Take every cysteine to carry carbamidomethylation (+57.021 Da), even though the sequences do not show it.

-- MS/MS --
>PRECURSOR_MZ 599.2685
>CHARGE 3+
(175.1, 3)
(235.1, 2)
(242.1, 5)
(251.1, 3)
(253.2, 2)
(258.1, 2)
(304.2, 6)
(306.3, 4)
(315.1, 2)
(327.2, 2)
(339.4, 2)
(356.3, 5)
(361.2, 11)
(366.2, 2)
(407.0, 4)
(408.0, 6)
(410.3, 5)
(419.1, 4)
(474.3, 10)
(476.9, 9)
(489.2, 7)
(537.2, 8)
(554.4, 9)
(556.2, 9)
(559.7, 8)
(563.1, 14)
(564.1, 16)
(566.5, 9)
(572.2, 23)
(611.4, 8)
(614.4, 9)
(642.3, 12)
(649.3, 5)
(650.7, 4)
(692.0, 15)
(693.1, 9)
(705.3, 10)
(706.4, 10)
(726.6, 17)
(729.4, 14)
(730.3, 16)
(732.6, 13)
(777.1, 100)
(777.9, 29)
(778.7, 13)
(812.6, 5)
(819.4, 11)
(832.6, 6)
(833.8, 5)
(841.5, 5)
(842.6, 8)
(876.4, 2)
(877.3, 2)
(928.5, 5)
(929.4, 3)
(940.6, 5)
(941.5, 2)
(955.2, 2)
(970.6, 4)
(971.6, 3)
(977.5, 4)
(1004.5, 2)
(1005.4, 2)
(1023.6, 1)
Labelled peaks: y1 175.1 | y2 304.2 | y3 419.1 | y7 819.4 | y7++ 410.3 | y10++ 563.1 | b7 729.4 | b8 876.4 | b9 977.5 | b9++ 489.2 | y6-NH3 705.3 | b11++ or y11-H2O++ 611.4
Candidate: [+42.0106]-RDGSVDGFTPM[+15.9949]GVDER
Est. probability: 0.75
Neutral mass: 1794.784 Da

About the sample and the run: Sample from Arabidopsis thaliana. Digestion protease: trypsin. The data come from LTQ Orbitrap Velos. Fragment masses are of low resolution, good to about 0.5 m/z.